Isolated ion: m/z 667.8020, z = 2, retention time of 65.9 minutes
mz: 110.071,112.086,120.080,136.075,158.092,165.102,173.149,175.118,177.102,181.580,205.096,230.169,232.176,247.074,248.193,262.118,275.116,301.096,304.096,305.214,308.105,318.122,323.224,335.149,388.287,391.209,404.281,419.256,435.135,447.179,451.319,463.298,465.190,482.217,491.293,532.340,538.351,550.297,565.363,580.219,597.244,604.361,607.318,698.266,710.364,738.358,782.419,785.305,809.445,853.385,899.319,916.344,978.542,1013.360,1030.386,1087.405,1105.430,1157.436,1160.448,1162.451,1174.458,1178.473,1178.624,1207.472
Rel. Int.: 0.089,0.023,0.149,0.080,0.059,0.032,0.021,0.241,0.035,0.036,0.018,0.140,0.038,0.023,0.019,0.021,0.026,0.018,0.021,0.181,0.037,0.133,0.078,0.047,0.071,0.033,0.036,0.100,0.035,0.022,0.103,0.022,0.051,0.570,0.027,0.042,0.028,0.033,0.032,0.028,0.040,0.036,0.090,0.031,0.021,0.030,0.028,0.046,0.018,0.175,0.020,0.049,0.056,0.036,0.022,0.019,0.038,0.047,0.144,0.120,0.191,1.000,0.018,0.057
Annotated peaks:
* 175.118 = y1
* 335.149 = y2
* 482.217 = y3
* 597.244 = y4
* 785.305 = y6
* 916.344 = y7
* 419.256 = b1
* 550.297 = b2
* 607.318 = b3
* 738.358 = b4
* 853.385 = b5
* 158.092 = y1-17
* 318.122 = y2-17
* 465.190 = y3-17
* 580.219 = y4-17
* 899.319 = y7-17
* 710.364 = a4
* 304.096 = internal-GMD
* 435.135 = internal-MGMD
* 112.086 = imm. R-17
* 120.080 = imm. F
* 305.214 = tag ion
Best hit: [TMTpro]-NMGMDFC[Carbamidomethyl]R
Estimated probability: 0.99
Elemental formula: C48[13C]7H88N14[15N]2O16S3; Explained intensity: 42%; Cleavages seen: 7 of 7; Taxon: Mus musculus; Neutral mass: 1333.589 Da; Residues whose order the peaks leave open: none

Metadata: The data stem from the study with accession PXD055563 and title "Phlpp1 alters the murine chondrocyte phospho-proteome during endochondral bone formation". The sample was taken from Mus musculus. Enzyme used for proteolysis: trypsin. MS used: Orbitrap Fusion Lumos.